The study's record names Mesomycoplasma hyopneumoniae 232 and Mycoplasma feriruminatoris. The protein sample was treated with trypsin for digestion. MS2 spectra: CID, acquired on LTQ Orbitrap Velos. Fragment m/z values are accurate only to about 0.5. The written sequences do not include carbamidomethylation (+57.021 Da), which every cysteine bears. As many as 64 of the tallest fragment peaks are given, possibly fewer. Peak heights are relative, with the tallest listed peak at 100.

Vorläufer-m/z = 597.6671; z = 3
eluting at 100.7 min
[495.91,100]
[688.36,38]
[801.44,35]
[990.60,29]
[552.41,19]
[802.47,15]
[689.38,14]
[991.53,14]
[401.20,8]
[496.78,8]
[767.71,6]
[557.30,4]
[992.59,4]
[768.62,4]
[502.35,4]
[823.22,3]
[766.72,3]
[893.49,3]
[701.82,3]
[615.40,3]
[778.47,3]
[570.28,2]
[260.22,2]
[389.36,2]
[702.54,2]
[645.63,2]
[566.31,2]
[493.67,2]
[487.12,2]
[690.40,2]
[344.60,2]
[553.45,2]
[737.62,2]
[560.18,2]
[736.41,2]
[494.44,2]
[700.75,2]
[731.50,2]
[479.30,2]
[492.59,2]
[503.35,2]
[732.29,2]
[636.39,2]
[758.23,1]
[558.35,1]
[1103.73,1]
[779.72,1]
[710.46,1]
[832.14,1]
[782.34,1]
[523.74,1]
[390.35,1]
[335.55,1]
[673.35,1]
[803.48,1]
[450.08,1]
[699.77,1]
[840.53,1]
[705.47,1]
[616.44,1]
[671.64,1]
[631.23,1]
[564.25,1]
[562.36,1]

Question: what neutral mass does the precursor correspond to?
Neutral mass: 1789.979 Da; formula: (m/z − 1.00728) × 3.

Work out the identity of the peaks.
y2 +LK = 260.22 | y3 +E = 389.36 | y4 +I = 502.35 | y5 +I = 615.40 | y6 +Y = 778.47 | y7 +D = 893.49 | y8 +P = 990.60 | y8^2 = 495.91 | y9^2 +L = 552.41 | b6 = 688.36 | b7 +L = 801.44 | b7^2 = 401.20 | b11^2 = 645.63 | b12^2 +I = 701.82 | b5-H2O = 557.30 | y4+i = 503.35 | b5-H2O+i = 558.35 | y5+i = 616.44 | b6+i = 689.38 | b7+i = 802.47 | y8+i = 991.53

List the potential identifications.
KFDPSILPDYIIELK - very high

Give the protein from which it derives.
Phosphotriesterase-related protein (mhp389, Q600R5, Mesomycoplasma hyopneumoniae), residues 331 to 345.

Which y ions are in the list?
y2, y3, y4, y5, y6, y7, y8 and y9.